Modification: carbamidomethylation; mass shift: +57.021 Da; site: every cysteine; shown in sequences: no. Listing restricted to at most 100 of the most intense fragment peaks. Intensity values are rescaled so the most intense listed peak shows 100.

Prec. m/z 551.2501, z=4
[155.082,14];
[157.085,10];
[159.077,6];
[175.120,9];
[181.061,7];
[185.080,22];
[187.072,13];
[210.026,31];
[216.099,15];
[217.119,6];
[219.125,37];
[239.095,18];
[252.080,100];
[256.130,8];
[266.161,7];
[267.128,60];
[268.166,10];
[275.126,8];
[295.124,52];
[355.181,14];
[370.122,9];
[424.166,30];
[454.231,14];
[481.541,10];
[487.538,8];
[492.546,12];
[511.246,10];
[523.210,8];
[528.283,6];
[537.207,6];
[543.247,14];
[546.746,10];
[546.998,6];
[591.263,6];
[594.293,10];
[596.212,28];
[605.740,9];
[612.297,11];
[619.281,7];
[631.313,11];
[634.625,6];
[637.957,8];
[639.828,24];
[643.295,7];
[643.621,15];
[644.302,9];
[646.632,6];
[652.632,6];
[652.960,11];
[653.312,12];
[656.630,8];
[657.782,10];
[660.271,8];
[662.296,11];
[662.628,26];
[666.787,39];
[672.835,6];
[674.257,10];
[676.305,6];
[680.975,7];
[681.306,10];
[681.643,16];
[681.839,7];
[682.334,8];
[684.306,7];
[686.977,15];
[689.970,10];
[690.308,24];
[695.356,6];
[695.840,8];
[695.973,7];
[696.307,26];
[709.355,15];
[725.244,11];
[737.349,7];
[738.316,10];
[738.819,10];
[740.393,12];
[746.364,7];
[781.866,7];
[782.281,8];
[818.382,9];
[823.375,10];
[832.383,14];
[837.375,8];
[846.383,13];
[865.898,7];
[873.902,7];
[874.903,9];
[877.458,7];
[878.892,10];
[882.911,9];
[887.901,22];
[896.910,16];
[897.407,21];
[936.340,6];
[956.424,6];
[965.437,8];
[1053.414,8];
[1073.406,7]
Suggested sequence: [Delta:H(2)C(2)]-MHEGDEGPGHHHKPGLGEGTP
Estimated confidence: fairly confident
Other possibilities: -
Modifications: an acetaldehyde adduct on the N-terminus
Theoretical neutral mass: 2200.9708 Da
Precursor mass error: +0.2 ppm
Matched intensity: 31%
Bonds covered: 13 of 20
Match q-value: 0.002
Source protein: Protein S100-A9 (S100A9, P06702)
Residues: 94-114
Peak identities: [(217.119, "y2"), (256.130, "y3-H2O"), (267.128, "a2"), (268.166, "int PGL"), (295.124, "b2"), (424.166, "b3"), (454.231, "int PGLGE"), (492.546, "b13+++"), (537.207, "b10++"), (546.746, "parent-H2O++++"), (546.998, "parent-NH3++++"), (596.212, "b5"), (605.740, "b11++"), (612.297, "y7-H2O"), (643.621, "b18+++"), (662.628, "b19+++"), (674.257, "b12++"), (696.307, "b20+++"), (709.355, "y8-H2O"), (725.244, "b6"), (738.316, "b13++"), (738.819, "b13++ isotope"), (782.281, "b7"), (936.340, "b9"), (956.424, "b18-NH3++"), (1073.406, "b10")]

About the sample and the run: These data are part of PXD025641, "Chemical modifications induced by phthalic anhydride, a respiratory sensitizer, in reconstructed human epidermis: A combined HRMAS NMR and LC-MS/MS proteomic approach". The sample derives from Homo sapiens. Recorded for this sample: material: reconstructed human epidermis. Proteolysis was carried out with trypsin. What were the spectra measured on? Q Exactive HF.